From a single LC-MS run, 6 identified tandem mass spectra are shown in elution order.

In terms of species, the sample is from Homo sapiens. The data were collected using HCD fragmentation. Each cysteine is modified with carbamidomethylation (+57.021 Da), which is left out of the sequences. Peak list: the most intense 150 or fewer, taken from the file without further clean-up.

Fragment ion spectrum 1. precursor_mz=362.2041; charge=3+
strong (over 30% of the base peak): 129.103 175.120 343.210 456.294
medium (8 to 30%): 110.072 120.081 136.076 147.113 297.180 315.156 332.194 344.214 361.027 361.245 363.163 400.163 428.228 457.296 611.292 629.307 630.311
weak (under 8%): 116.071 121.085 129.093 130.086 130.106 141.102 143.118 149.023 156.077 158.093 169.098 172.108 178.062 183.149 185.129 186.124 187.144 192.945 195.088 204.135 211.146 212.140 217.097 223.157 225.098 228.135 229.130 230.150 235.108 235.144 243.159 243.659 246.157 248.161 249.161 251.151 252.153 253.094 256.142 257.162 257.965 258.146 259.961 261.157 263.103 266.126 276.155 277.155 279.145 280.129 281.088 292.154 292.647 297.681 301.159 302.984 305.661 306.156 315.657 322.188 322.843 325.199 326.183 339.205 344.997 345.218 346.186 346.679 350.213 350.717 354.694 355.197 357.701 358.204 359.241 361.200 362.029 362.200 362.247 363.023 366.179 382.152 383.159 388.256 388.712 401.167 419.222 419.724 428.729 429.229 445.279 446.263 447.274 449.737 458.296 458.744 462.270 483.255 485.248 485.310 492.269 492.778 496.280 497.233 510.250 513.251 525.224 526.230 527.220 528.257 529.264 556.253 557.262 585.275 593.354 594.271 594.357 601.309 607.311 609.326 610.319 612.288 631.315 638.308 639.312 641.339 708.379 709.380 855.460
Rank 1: TKFDHLPAR (0.99)
Mods: none; Observed mass: 1083.590 Da
Peak identities: 175.120: y1 +R, 246.157: y2 +A, 343.210: y3 +P, 172.108: y3 2+, 456.294: y4 +L, 593.354: y5 +H, 297.180: y5 2+, 708.379: y6 +D, 354.694: y6 2+, 428.228: y7 2+ +F, 230.150: b2 +TK, 629.307: b5 +FDH, 315.156: b5 2+, 158.093: y1-NH3, 229.130: y2-NH3, 325.199: y3-H2O, 326.183: y3-NH3, 419.222: y7-H2O 2+, 212.140: b2-H2O, 611.292: b5-H2O, 601.309: a5, 362.200: precursor 3+, 141.102: int PA-CO, 169.098: int PA, 183.149: int LP-CO, 211.146: int LP, 223.157: int HL-CO, 225.098: int DH-CO, 235.108: int FD-CO, 251.151: int HL, 253.094: int DH, 263.103: int FD, 366.179: int DHL, 400.163: int FDH, 513.251: int FDHL, 528.257: int KFDH, 110.072: Imm-H, 120.081: Imm-F, 121.085: Imm-F 13C, 252.153: int HL 13C, 297.681: y5 2+ 13C, 315.657: b5 2+ 13C, 344.214: y3 13C, 345.218: y3 13C2, 355.197: y6 2+ 13C, 401.167: int FDH 13C, 419.724: y7-H2O 2+ 13C, 428.729: y7 2+ 13C, 429.229: y7 2+ 13C2, 457.296: y4 13C, 458.296: y4 13C2, 529.264: int KFDH 13C, 594.357: y5 13C, 630.311: b5 13C, 631.315: b5 13C2, 709.380: y6 13C

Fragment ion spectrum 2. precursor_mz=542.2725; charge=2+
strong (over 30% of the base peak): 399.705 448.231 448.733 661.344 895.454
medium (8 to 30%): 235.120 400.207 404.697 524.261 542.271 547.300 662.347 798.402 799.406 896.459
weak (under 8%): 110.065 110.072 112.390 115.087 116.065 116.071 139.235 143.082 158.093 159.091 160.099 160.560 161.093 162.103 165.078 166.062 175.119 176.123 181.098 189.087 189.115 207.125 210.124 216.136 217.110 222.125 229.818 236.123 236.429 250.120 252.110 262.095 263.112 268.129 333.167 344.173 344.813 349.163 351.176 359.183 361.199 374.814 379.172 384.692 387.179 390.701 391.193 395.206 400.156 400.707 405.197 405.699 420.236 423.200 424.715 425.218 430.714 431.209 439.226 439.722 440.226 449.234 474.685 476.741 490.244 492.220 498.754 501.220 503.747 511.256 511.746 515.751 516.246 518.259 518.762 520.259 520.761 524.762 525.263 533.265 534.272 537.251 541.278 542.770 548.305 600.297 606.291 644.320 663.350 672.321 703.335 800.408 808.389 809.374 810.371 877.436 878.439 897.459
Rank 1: STPHNVSWR (0.99)
Mods: none; Observed mass: 1082.530 Da
Peak identities: 175.119: y1 +R, 361.199: y2 +W, 448.231: y3 +S, 547.300: y4 +V, 661.344: y5 +N, 798.402: y6 +H, 399.705: y6 2+, 895.454: y7 +P, 498.754: y8 2+ +T, 189.087: b2 +ST, 423.200: b4 +PH, 158.093: y1-NH3, 344.173: y2-NH3, 431.209: y3-NH3, 644.320: y5-NH3, 390.701: y6-H2O 2+, 391.193: y6-NH3 2+, 439.226: y7-H2O 2+, 439.722: y7-NH3 2+, 490.244: y8-NH3 2+, 268.129: b3-H2O, 161.093: a2, 395.206: a4, 533.265: precursor-H2O 2+, 542.271: precursor 2+, 207.125: int PH-CO, 235.120: int PH, 252.110: int HN, 349.163: int PHN, 351.176: int HNV, 110.072: Imm-H, 159.091: Imm-W, 176.123: y1 13C, 236.123: int PH 13C, 400.207: y6 2+ 13C, 400.707: y6 2+ 13C2, 440.226: y7-NH3 2+ 13C, 449.234: y3 13C, 542.770: precursor 2+ 13C, 548.305: y4 13C, 662.347: y5 13C, 663.350: y5 13C2, 799.406: y6 13C, 800.408: y6 13C2, 896.459: y7 13C, 897.459: y7 13C2

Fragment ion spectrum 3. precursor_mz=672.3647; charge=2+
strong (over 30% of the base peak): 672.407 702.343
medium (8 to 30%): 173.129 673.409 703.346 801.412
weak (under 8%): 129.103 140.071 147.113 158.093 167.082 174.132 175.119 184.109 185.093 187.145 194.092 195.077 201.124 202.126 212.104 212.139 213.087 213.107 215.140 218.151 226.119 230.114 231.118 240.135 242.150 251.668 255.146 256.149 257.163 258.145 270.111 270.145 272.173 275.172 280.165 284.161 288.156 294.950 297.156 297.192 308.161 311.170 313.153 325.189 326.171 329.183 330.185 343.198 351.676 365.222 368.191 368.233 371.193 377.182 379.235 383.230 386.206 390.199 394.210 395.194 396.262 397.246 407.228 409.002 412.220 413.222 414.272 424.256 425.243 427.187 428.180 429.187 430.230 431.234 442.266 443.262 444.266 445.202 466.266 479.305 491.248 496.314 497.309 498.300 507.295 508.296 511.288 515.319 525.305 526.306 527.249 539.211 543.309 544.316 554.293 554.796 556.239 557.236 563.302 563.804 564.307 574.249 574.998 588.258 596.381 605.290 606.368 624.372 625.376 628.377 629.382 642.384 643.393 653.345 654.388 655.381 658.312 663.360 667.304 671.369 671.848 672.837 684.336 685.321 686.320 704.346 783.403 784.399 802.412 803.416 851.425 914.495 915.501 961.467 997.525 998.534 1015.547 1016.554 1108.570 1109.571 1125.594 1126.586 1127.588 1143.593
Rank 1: SIQTLVPNTDQK (0.99)
Mods: none; Observed mass: 1342.715 Da
Peak identities: 147.113: y1 +K, 275.172: y2 +Q, 390.199: y3 +D, 491.248: y4 +T, 605.290: y5 +N, 702.343: y6 +P, 351.676: y6 2+, 801.412: y7 +V, 914.495: y8 +L, 1015.547: y9 +T, 1143.593: y10 +Q, 201.124: b2 +SI, 329.183: b3 +Q, 430.230: b4 +T, 543.309: b5 +L, 642.384: b6 +V, 129.103: y1-H2O, 257.163: y2-H2O, 258.145: y2-NH3, 588.258: y5-NH3, 684.336: y6-H2O, 685.321: y6-NH3, 783.403: y7-H2O, 997.525: y9-H2O, 1125.594: y10-H2O, 1126.586: y10-NH3, 563.302: y10-H2O 2+, 311.170: b3-H2O, 412.220: b4-H2O, 525.305: b5-H2O, 624.372: b6-H2O, 173.129: a2, 515.319: a5, 663.360: precursor-H2O 2+, 184.109: int PN-CO, 187.145: int TL-CO, 212.104: int PN, 215.140: int TL, 230.114: int QT, 242.150: int IQ, 313.153: int PNT, 325.189: int IQT-H2O, 343.198: int IQT, 424.256: int LVPN, 428.180: int PNTD, 442.266: int QTLV, 556.239: int PNTDQ, 174.132: a2 13C, 202.126: b2 13C, 213.107: int PN 13C, 231.118: int QT 13C, 330.185: b3 13C, 413.222: b4-H2O 13C, 429.187: int PNTD 13C, 431.234: b4 13C, 526.306: b5-H2O 13C, 544.316: b5 13C, 563.804: y10-H2O 2+ 13C, 564.307: y10-H2O 2+ 13C2, 625.376: b6-H2O 13C, 643.393: b6 13C, 686.320: y6-NH3 13C, 703.346: y6 13C, 704.346: y6 13C2, 802.412: y7 13C, 803.416: y7 13C2, 915.501: y8 13C, 998.534: y9-H2O 13C, 1016.554: y9 13C, 1127.588: y10-NH3 13C

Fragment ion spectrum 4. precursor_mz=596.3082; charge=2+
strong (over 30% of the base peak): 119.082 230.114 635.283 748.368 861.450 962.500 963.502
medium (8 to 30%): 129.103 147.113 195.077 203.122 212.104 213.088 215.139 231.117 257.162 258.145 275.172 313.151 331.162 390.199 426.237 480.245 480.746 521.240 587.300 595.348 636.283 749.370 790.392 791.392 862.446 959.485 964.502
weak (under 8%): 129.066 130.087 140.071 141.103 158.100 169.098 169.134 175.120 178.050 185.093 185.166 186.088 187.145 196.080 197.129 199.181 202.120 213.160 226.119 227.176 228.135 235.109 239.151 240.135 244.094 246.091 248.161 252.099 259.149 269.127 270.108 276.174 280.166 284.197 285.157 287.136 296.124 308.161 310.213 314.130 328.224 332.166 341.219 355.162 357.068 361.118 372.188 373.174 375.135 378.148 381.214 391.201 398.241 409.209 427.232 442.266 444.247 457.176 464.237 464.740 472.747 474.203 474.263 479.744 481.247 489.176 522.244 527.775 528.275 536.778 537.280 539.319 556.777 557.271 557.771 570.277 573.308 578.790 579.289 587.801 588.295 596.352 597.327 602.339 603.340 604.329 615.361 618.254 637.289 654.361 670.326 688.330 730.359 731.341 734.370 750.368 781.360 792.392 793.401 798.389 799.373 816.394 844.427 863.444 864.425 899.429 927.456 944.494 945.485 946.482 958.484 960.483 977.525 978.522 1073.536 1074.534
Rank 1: TQTLLNMDQK (0.99)
Mods: none; Observed mass: 1190.602 Da
Peak identities: 147.113: y1 +K, 275.172: y2 +Q, 390.199: y3 +D, 521.240: y4 +M, 635.283: y5 +N, 748.368: y6 +L, 861.450: y7 +L, 962.500: y8 +T, 230.114: b2 +TQ, 331.162: b3 +T, 444.247: b4 +L, 129.103: y1-H2O, 130.087: y1-NH3, 257.162: y2-H2O, 258.145: y2-NH3, 372.188: y3-H2O, 373.174: y3-NH3, 618.254: y5-NH3, 730.359: y6-H2O, 731.341: y6-NH3, 844.427: y7-NH3, 944.494: y8-H2O, 472.747: y8-H2O 2+, 1073.536: y9-NH3, 536.778: y9-H2O 2+, 212.104: b2-H2O, 213.088: b2-NH3, 313.151: b3-H2O, 426.237: b4-H2O, 539.319: b5-H2O, 899.429: b8-H2O, 202.120: a2, 587.300: precursor-H2O 2+, 187.145: int TL-CO, 197.129: int TL-H2O, 199.181: int LL-CO, 215.139: int TL, 227.176: int LL, 228.135: int LN, 244.094: int DQ, 246.091: int NM, 310.213: int TLL-H2O, 328.224: int TLL, 341.219: int LLN, 361.118: int NMD, 375.135: int MDQ, 442.266: int TLLN, 474.203: int LNMD, 489.176: int NMDQ, 231.117: b2 13C, 259.149: y2-NH3 13C, 276.174: y2 13C, 332.166: b3 13C, 391.201: y3 13C, 522.244: y4 13C, 537.280: y9-H2O 2+ 13C, 587.801: precursor-H2O 2+ 13C, 636.283: y5 13C, 637.289: y5 13C2, 749.370: y6 13C, 750.368: y6 13C2, 862.446: y7 13C, 863.444: y7 13C2, 963.502: y8 13C, 964.502: y8 13C2, 1074.534: y9-NH3 13C

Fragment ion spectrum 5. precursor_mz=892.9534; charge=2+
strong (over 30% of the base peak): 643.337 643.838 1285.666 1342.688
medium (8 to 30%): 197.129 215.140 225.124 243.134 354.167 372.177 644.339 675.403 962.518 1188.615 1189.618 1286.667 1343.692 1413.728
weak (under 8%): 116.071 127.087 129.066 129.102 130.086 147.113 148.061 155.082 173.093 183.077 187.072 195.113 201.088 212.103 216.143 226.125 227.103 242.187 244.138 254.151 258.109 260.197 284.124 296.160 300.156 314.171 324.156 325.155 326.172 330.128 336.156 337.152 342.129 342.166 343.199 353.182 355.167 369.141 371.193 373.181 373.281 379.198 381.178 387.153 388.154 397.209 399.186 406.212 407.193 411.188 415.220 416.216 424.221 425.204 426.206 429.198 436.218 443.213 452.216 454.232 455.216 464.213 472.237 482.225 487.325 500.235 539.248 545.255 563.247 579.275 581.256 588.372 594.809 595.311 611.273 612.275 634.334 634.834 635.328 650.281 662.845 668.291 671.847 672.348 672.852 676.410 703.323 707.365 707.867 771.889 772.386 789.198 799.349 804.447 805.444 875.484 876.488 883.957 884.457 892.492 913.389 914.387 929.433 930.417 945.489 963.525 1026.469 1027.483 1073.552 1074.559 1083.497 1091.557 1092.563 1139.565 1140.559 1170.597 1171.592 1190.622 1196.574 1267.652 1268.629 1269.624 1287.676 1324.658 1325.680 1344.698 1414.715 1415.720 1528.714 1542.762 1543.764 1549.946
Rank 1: Q(deam)IEAGPPESAESTNILK (0.99)
Mods: deamidation on Q1; Observed mass: 1783.892 Da
Peak identities: 147.113: y1 +K, 260.197: y2 +L, 373.281: y3 +I, 487.325: y4 +N, 588.372: y5 +T, 675.403: y6 +S, 804.447: y7 +E, 875.484: y8 +A, 962.518: y9 +S, 1091.557: y10 +E, 1188.615: y11 +P, 594.809: y11 2+, 1285.666: y12 +P, 643.337: y12 2+, 1342.688: y13 +G, 671.847: y13 2+, 1413.728: y14 +A, 707.365: y14 2+, 1542.762: y15 +E, 771.889: y15 2+, 243.134: b2 +Q(deam)I, 372.177: b3 +E, 443.213: b4 +A, 500.235: b5 +G, 129.102: y1-H2O, 130.086: y1-NH3, 242.187: y2-H2O, 945.489: y9-NH3, 1073.552: y10-H2O, 1170.597: y11-H2O, 1267.652: y12-H2O, 1268.629: y12-NH3, 634.334: y12-H2O 2+, 662.845: y13-H2O 2+, 225.124: b2-H2O, 354.167: b3-H2O, 425.204: b4-H2O, 482.225: b5-H2O, 579.275: b6-H2O, 215.140: a2, 415.220: a4, 472.237: a5, 127.087: int GP-CO, 129.066: int AG, 155.082: int GP, 173.093: int EA-CO, 183.077: int EA-H2O, 195.113: int PP, 201.088: int EA, 227.103: int PE, 258.109: int EAG, 296.160: int IEA-H2O, 314.171: int IEA, 324.156: int PPE, 371.193: int IEAG, 381.178: int GPPE, 411.188: int PPES, 416.216: int STNI, 611.273: int PPESAE, 216.143: a2 13C, 226.125: b2-H2O 13C, 244.138: b2 13C, 355.167: b3-H2O 13C, 373.181: b3 13C, 426.206: b4-H2O 13C, 595.311: y11 2+ 13C, 612.275: int PPESAE 13C, 634.834: y12-H2O 2+ 13C, 643.838: y12 2+ 13C, 644.339: y12 2+ 13C2, 672.348: y13 2+ 13C, 672.852: y13 2+ 13C2, 676.410: y6 13C, 707.867: y14 2+ 13C, 772.386: y15 2+ 13C, 805.444: y7 13C, 876.488: y8 13C, 963.525: y9 13C, 1074.559: y10-H2O 13C, 1092.563: y10 13C, 1171.592: y11-H2O 13C, 1189.618: y11 13C, 1190.622: y11 13C2, 1269.624: y12-NH3 13C, 1286.667: y12 13C, 1287.676: y12 13C2, 1343.692: y13 13C, 1344.698: y13 13C2, 1543.764: y15 13C

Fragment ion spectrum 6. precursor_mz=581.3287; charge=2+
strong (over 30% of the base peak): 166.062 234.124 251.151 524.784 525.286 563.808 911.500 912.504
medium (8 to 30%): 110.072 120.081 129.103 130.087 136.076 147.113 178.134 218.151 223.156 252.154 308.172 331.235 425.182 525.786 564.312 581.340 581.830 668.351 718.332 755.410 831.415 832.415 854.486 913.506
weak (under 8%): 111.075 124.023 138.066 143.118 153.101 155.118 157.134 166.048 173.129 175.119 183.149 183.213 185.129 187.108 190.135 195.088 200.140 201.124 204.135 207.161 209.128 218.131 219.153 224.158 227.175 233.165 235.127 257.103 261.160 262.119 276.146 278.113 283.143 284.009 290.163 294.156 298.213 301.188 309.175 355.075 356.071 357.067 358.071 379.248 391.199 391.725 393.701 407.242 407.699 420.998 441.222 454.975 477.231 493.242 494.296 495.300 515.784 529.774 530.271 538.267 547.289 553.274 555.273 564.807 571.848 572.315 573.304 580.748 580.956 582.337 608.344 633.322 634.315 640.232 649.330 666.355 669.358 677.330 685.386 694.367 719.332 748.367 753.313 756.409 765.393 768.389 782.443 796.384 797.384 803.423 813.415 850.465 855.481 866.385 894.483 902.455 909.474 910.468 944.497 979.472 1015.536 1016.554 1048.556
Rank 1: LHGVFNYLAK (0.99)
Mods: none; Observed mass: 1160.643 Da
Peak identities: 147.113: y1 +K, 218.151: y2 +A, 331.235: y3 +L, 494.296: y4 +Y, 608.344: y5 +N, 755.410: y6 +F, 854.486: y7 +V, 911.500: y8 +G, 1048.556: y9 +H, 524.784: y9 2+, 251.151: b2 +LH, 308.172: b3 +G, 407.242: b4 +V, 668.351: b6 +FN, 831.415: b7 +Y, 944.497: b8 +L, 1015.536: b9 +A, 129.103: y1-H2O, 130.087: y1-NH3, 200.140: y2-H2O, 201.124: y2-NH3, 894.483: y8-NH3, 290.163: b3-H2O, 813.415: b7-H2O, 407.699: b7-NH3 2+, 223.156: a2, 379.248: a4, 803.423: a7, 572.315: precursor-H2O 2+, 157.134: int LA-CO, 185.129: int LA, 195.088: int HG, 234.124: int FN-CO, 262.119: int FN, 278.113: int NY, 294.156: int HGV, 391.199: int NYL, 425.182: int FNY, 441.222: int HGVF, 538.267: int FNYL, 110.072: Imm-H, 120.081: Imm-F, 136.076: Imm-Y, 111.075: Imm-H 13C, 219.153: y2 13C, 224.158: a2 13C, 235.127: int FN-CO 13C, 252.154: b2 13C, 309.175: b3 13C, 495.300: y4 13C, 525.286: y9 2+ 13C, 525.786: y9 2+ 13C2, 669.358: b6 13C, 756.409: y6 13C, 832.415: b7 13C, 912.504: y8 13C, 913.506: y8 13C2